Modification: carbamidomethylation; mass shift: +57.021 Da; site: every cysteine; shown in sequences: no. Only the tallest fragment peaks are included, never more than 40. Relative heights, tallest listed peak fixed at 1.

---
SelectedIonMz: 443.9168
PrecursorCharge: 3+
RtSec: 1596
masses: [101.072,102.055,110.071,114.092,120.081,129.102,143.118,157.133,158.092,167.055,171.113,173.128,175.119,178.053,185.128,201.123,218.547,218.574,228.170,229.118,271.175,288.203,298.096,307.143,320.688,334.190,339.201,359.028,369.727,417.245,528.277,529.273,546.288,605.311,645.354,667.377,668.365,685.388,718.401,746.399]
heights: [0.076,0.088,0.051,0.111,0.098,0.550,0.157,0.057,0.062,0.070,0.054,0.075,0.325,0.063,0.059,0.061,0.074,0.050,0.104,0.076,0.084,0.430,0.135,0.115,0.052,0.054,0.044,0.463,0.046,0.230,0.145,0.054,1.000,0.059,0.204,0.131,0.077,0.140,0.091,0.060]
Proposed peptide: VKIDQTVEELR (confidence 0.98)
Formula: C57H100N16O20
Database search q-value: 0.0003
Species: Homo sapiens
What each peak is: {"y1": 175.119, "y2": 288.203, "y3": 417.245, "y4": 546.288, "y5": 645.354, "y6": 746.399, "b2": 228.170, "b6": 685.388, "y1-17": 158.092, "y2-17": 271.175, "y4-18": 528.277, "b6-18": 667.377, "b6-17": 668.365, "b6-18^2": 334.190, "internal TV-28": 173.128, "internal TV": 201.123, "internal ID": 229.118, "immonium Q": 101.072, "immonium E": 102.055}

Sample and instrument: The sample was obtained from Homo sapiens. The study characterises the protein composition of HDL particles isolated from plasma of non-diabetic hemodialysis patients and compares it with HDL from healthy potential kidney donors. Label-free quantification identifies HDL proteins that are more or less abundant in hemodialysis patients. Sample conditions: material: HDL from plasma; clinical group: hemodialysis, non-diabetic. Proteins were cut into peptides with trypsin. Instrument | Q Exactive.